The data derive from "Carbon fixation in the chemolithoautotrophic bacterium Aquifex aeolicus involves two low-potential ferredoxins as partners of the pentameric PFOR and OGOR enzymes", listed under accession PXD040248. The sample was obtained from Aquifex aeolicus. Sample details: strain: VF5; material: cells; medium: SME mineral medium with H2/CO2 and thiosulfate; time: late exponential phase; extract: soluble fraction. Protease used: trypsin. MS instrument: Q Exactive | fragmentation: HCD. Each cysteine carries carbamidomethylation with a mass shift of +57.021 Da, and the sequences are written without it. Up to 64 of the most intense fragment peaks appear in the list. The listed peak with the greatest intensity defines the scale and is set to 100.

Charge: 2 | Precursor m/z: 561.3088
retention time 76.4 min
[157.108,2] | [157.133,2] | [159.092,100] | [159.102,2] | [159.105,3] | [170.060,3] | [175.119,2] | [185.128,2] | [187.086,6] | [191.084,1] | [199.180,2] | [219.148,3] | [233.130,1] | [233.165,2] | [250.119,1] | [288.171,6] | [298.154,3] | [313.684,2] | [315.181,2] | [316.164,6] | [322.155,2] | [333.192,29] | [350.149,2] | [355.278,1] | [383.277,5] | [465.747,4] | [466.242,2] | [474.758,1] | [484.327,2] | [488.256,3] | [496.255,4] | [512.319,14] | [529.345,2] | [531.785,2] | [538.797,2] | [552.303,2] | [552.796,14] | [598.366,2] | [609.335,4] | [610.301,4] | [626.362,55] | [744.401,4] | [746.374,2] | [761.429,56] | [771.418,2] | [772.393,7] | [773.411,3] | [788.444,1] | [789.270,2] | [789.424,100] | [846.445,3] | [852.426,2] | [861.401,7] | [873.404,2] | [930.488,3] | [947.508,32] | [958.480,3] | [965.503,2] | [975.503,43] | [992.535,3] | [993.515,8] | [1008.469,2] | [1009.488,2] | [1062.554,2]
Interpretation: RLLENYWK
Estimated confidence: confident
Close rivals: none
PTMs: none; Chemical formula: C53H80N14O13; Theoretical neutral mass: 1120.6029 Da; Error: +0.1 ppm; Cleavages seen: 7 of 7; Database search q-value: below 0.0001; Protein: 5-methyltetrahydropteroyltriglutamate--homocysteine methyltransferase (metE, O67606); Residues: 20-27; Taxon: Aquifex aeolicus; Neutral mass: 1120.603 Da
Fragment ions:
ion	m/z
Imm-W	159.092
b6	789.424
a6	761.429
b5	626.362
b7	975.503
a7	947.508
y2	333.192
b4	512.319
prec-NH3 2+	552.796
b6-NH3	772.393
y2-NH3	316.164
b3	383.277
y3	496.255
y4	610.301
b5-NH3	609.335
b7 2+	488.256
b7-NH3	958.480
y7	965.503
y2-H2O	315.181
a4	484.327
int. YW-CO	322.155
b6-H2O	771.418
a5	598.366
prec-H2O 2+	552.303
int. YW	350.149
y6	852.426
b5 2+	313.684
a3	355.278